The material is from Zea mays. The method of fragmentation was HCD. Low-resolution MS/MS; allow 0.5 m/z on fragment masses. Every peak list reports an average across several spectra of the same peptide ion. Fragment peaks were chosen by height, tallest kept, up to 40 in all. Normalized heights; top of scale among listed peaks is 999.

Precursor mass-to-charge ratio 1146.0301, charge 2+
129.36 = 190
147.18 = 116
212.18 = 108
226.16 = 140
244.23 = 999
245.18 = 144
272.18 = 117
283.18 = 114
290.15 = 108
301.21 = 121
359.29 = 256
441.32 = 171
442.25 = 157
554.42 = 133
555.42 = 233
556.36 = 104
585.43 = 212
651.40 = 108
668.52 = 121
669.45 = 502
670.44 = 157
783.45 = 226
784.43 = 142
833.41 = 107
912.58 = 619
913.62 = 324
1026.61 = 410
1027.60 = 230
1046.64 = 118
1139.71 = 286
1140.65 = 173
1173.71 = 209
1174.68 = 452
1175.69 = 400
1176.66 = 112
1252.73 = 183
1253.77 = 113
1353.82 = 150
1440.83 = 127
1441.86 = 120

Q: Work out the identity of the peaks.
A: {"147.18": "y1", "244.23": "y2", "359.29": "y3", "585.43": "y5", "912.58": "y8", "1026.61": "y9", "1139.71": "y10", "1252.73": "y11", "1353.82": "y12", "1440.83": "y13", "301.21": "b3", "226.16": "y2-H2O", "668.52": "y12-H2O^2", "283.18": "b3-H2O", "833.41": "b7-H2O", "913.62": "y8 13C", "1027.60": "y9 13C", "1140.65": "y10 13C", "1253.77": "y11 13C", "1441.86": "y13 13C"}

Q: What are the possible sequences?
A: GDQC[Carbamidomethyl]ETC[Carbamidomethyl]STLLNPTELIDPK
Chance of being right: 99%